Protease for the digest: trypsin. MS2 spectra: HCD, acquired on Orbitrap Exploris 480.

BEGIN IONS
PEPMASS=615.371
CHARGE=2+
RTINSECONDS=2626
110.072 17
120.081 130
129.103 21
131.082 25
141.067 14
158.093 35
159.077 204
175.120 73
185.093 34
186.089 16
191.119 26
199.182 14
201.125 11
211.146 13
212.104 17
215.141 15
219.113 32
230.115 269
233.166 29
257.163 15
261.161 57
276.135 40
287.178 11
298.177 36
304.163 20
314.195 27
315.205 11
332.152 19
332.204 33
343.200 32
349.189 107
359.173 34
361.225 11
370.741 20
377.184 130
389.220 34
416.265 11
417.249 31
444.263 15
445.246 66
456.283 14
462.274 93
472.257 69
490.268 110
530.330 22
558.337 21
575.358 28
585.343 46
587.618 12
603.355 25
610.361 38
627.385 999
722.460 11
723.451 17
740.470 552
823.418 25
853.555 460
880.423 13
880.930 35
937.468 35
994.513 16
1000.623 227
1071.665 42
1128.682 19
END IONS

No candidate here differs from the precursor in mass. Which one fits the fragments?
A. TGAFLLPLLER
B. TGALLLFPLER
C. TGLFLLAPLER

Answer A: TGAFLLPLLER. b and y ions matched to peaks: 17 for A, 11 for B and 7 for C.

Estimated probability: 99%
Peak annotations:
627.385: y5
740.470: y6
853.555: y7
230.115: b3
1000.623: y8
159.077: b2
377.184: b4
120.081: Imm-F
490.268: b5
349.189: a4
462.274: a5
175.120: y1
472.257: b5-18
261.161: FL internal
585.343: b6-18
1071.665: y9
276.135: GAF internal
610.361: y5-17
158.093: y1-17
359.173: b4-18
389.220: GAFL internal
219.113: AF internal
417.249: y3
233.166: FL-28 internal
575.358: a6
314.195: y5^2
191.119: AF-28 internal
131.082: a2
603.355: b6
530.330: y4
370.741: y6^2
304.163: y2
1128.682: y10
212.104: b3-18
141.067: b2-18
211.146: LP internal
722.460: y6-18